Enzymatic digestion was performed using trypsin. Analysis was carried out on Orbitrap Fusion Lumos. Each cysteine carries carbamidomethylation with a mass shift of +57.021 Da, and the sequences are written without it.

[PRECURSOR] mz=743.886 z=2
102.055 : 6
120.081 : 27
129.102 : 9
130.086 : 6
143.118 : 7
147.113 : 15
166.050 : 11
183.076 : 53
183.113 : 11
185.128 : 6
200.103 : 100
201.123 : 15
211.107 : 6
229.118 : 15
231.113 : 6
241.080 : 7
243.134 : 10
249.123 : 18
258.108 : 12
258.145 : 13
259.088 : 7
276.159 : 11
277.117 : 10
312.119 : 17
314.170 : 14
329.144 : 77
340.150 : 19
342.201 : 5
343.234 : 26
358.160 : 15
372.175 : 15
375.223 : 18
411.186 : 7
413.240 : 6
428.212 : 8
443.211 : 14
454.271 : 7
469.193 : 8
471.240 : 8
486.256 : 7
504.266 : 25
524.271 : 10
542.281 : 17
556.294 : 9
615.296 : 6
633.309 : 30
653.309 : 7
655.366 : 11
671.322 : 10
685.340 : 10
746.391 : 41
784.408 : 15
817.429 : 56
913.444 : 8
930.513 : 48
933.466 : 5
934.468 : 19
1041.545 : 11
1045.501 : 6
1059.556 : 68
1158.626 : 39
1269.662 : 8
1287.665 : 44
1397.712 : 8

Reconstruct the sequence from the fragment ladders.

The 2+ precursor at m/z 743.886 corresponds to a neutral mass of 1485.757 Da.

Reading from the C-terminal end, the y series starts at water plus a proton (19.018):
y1 147.113: +128.095 = K
y3 375.223: +228.110 = a gap that may be D + L/I, or E + V, or M + P (this step gives no order)
y4 504.266: +129.043 = E
y5 633.309: +129.043 = E
y6 746.391: +113.082 = L/I
y7 817.429: +71.038 = A
y8 930.513: +113.084 = L/I
y9 1059.556: +129.043 = E
y10 1158.626: +99.070 = V
y11 1287.665: +129.039 = E
Interval from the last y ion to the full peptide (MH+): 199.10 = a gap that may be A + Q (this step gives no order)

Reading the b ions from the N-terminus, with a proton (1.007) as the start:
b2 200.103: +199.096 = a gap that may be A + Q (this step gives no order)
b3 329.144: +129.041 = E
b4 428.212: +99.068 = V

What the steps support is <199.096>EVELALEE<228.110>K; they leave the rest open. Leu and Ile weigh the same, so both are written L.

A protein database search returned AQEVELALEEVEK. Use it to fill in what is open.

199.096 Da is AQ, whose residues add up to 199.096.
228.110 Da is VE, whose residues add up to 228.111.
Total: 1485.756 Da calculated, 1485.757 Da from the precursor.

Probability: 0.99
Peaks accounted for: y1 = 147.113; y3 = 375.223; y4 = 504.266; y5 = 633.309; y6 = 746.391; y7 = 817.429; y8 = 930.513; y9 = 1059.556; y10 = 1158.626; y11 = 1287.665; b2 = 200.103; b3 = 329.144; b4 = 428.212; y1-H2O = 129.102; y1-NH3 = 130.086; y2-H2O = 258.145; y4-H2O = 486.256; y5-H2O = 615.296; y9-H2O = 1041.545; y11-H2O = 1269.662; y12-H2O = 1397.712; b2-NH3 = 183.076; b3-NH3 = 312.119; b4-NH3 = 411.186; b6-NH3 = 653.309; internal LA = 185.128; internal EV-CO = 201.123; internal EV-H2O = 211.107; internal EV = 229.118; internal EL = 243.134; internal QE = 258.108; internal ELA = 314.170; internal EVE-H2O = 340.150; internal VEL = 342.201; internal EVE = 358.160; internal LEE = 372.175; internal VELA = 413.240; internal ALEE = 443.211; immonium E = 102.055